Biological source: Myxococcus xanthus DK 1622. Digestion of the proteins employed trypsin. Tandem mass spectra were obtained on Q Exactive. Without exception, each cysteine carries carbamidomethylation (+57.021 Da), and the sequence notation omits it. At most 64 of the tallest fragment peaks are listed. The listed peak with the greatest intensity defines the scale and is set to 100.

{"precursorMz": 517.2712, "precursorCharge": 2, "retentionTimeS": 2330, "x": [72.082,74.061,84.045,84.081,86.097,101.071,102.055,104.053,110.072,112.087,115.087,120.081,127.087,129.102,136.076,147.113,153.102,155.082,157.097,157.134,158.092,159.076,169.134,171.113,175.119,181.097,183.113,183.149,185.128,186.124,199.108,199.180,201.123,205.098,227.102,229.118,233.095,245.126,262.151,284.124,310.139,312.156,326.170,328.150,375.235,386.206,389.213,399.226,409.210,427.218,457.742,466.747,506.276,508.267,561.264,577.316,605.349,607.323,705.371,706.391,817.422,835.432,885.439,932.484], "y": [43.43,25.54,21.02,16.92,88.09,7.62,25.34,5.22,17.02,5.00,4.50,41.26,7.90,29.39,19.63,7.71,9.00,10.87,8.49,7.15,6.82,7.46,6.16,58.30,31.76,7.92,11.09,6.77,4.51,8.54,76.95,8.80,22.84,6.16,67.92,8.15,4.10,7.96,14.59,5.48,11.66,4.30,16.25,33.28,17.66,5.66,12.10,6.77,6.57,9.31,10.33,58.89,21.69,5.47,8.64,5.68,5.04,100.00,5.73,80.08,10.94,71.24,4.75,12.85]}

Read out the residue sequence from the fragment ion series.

With m/z 517.2712 and charge 2+, the precursor has a neutral mass of 1032.528 Da.

From the C-terminus, the y series, with water plus one proton (19.018) as its origin:
y1 175.119: +156.101 = R
y2 262.151: +87.032 = S
y3 375.235: +113.084 = L/I
y4 506.276: +131.041 = M
y5 607.323: +101.047 = T
y6 706.391: +99.068 = V
y7 835.432: +129.041 = E
y8 932.484: +97.052 = P
Gap from the last y ion to MH+: 101.05 = T

b series, N-terminal residue first, counted from a proton (1.007):
b2 199.108: +198.101 = a gap (could be P + T, in either order)
b3 328.150: +129.042 = E
b4 427.218: +99.068 = V

The peptide matched here is TPEVTMLSR; its mass is calculated as 1032.527 Da. Telling L from I takes more than these masses.

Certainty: firm, 99%
Peak labels:
72.082	immonium V
74.061	a1+
84.045	immonium E-H2O
86.097	immonium L/I
102.055	immonium E
104.053	immonium M
112.087	immonium R-NH3
158.092	y1-NH3+
171.113	a2+
175.119	y1+
181.097	b2-H2O+
183.113	internal VT-H2O
199.108	b2+
201.123	internal VT
205.098	internal TM-CO
227.102	internal PE
229.118	internal EV
233.095	internal TM
245.126	y2-NH3+
262.151	y2+
310.139	b3-H2O+
326.170	internal PEV
328.150	b3+
375.235	y3+
399.226	a4+
409.210	b4-H2O+
427.218	b4+
457.742	y8-H2O++
466.747	y8++
506.276	y4+
508.267	precursor-H2O++
607.323	y5+
706.391	y6+
817.422	y7-H2O+
835.432	y7+
932.484	y8+